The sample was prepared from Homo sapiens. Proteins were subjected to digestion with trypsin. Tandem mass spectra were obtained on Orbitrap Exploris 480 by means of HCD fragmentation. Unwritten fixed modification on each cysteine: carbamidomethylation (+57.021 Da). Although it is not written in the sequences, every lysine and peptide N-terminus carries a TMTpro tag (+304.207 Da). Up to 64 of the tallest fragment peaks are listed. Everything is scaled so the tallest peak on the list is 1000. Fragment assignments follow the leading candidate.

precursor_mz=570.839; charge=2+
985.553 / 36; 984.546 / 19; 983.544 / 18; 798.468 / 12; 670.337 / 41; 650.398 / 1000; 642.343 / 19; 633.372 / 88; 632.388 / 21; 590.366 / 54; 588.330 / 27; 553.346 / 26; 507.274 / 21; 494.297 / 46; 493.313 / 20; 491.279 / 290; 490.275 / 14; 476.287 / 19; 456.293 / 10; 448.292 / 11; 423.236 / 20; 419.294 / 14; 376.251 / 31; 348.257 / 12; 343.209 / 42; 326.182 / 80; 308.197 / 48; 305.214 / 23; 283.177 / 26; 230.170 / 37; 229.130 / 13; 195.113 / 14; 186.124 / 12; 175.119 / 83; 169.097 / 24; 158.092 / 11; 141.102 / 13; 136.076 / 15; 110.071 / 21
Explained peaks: 175.119 (y1), 343.209 (y3), 456.293 (y4), 553.346 (y5), 650.398 (y6), 376.251 (b1), 491.279 (b2), 588.330 (b3), 798.468 (b5), 158.092 (y1-17), 229.130 (y2-17), 326.182 (y3-17), 633.372 (y6-17), 348.257 (a1), 141.102 (int. PA-28), 169.097 (int. PA), 195.113 (int. PP), 308.197 (int. PPL), 476.287 (int. PPLPA), 305.214 (tag ion)
Sequences that fit:
#1 ADPPLPAR, confident, 99%
PTMs: only the fixed ones
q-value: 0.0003
From protein: T-box transcription factor TBX20 (TBX20, Q9UMR3)
Taxon: Homo sapiens
Neutral mass: 1139.663 Da
Residues the ladder does not order: P6-A7